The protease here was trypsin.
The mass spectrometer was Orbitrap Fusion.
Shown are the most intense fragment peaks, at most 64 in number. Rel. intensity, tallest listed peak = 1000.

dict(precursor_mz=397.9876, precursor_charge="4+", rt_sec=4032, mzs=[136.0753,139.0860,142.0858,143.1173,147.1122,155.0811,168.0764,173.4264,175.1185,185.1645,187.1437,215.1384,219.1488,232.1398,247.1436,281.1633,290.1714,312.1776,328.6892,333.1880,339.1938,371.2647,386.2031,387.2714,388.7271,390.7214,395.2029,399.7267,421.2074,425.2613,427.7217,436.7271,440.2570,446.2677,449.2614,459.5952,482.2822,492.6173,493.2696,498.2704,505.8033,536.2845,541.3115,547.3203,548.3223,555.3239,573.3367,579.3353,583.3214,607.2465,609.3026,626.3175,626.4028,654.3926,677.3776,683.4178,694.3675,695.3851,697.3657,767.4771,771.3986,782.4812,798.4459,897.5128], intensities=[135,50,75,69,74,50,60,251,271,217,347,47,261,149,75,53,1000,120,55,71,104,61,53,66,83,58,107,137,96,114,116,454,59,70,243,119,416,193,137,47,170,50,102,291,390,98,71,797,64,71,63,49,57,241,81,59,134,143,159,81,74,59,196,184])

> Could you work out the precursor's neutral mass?
M = (m/z − 1.00728) × 4 = 1587.921 Da.

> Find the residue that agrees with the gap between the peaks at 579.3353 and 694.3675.
A gap of 115.0322 fits aspartate (D), residue mass 115.0269.

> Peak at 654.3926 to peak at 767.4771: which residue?
Difference 113.0845, in line with leucine or isoleucine (L/I) (residue mass 113.0841).

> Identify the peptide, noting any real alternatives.
IVGRDLLKDPGLHR
Match confidence: high

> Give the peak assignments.
155.0811 [internal PG], 175.1185 [y1], 185.1645 [a2], 290.1714 [y5^2+], 312.1776 [y2], 425.2613 [y3], 459.5952 [y12^3+], 482.2822 [y4], 492.6173 [y13^3+], 505.8033 [b9^2+], 541.3115 [b5], 579.3353 [y5], 654.3926 [b6], 694.3675 [y6], 767.4771 [b7]

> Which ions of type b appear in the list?
b5, b6, b7 and b9.

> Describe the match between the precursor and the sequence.
The theoretical m/z is 397.9875, which gives an error of +0.2 ppm.

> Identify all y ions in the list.
y1, y2, y3, y4, y5, y6, y12 and y13.

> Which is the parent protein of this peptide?
Uracil permease (uraA, A0A3E2VRM9, Enterocloster citroniae), residues 254 to 267 (other genes whose proteins hold it: 2).